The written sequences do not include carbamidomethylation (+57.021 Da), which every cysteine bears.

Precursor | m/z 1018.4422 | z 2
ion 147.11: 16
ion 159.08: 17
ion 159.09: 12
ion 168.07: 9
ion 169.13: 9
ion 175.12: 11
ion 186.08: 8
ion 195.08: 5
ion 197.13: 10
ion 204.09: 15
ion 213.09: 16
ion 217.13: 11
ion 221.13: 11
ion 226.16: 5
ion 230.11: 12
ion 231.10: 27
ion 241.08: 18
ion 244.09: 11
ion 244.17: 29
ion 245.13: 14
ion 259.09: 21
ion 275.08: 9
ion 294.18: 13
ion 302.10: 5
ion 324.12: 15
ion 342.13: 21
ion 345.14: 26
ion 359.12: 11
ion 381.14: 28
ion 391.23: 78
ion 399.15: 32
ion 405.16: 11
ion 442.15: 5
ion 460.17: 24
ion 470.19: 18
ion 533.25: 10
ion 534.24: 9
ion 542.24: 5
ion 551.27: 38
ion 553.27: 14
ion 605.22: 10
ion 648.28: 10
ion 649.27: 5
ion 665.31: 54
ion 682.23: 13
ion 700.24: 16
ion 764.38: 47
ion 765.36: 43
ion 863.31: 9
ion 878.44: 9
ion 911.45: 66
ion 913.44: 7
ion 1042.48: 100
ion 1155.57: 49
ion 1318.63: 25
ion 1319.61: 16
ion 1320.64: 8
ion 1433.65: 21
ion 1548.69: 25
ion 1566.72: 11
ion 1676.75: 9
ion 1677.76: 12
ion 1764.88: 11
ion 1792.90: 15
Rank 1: EETGADDYIMFVNCPFK 0.99
PTMs: only the fixed ones | Elemental formula: C90H130N20O30S2 | Monoisotopic mass: 2034.8703 Da | Precursor error: -0.2 ppm | Share of listed intensity explained: 69% | Bond coverage: 14 of 16 | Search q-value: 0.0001 | Source protein: Uncharacterized protein (DPMN_187041, A0A9D4I8P9) | Neutral mass: 2034.870 Da
Peak labels: 1042.48 y8 | 391.23 y3 | 911.45 y7 | 665.31 y5 | 1155.57 y9 | 764.38 y6 | 551.27 y4 | 399.15 b4-H2O | 231.10 a2 | 345.14 internal TGAD | 1318.63 y10 | 1548.69 y12 | 1433.65 y11 | 342.13 b3-H2O | 259.09 b2 | 470.19 b5-H2O | 241.08 b2-H2O | 159.08 internal TG | 147.11 y1 | 700.24 b7-H2O | 245.13 internal IM | 294.18 y2 | 1677.76 y14 iso1 | 230.11 internal TGA | 405.16 internal CPF | 244.09 internal GAD | 359.12 internal GADD | 533.25 y4-H2O | 648.28 y5-NH3 | 534.24 y4-NH3 | 863.31 b8-H2O | 1676.75 y14 | 275.08 internal NC | 302.10 internal ADD

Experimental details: Species: Dreissena polymorpha. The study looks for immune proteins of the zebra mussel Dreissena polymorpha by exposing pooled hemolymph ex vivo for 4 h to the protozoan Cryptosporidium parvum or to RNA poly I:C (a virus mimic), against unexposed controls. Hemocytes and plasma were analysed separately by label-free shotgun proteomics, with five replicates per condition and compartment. Digestion protease: trypsin. The experiment used Q Exactive HF as its mass spectrometer.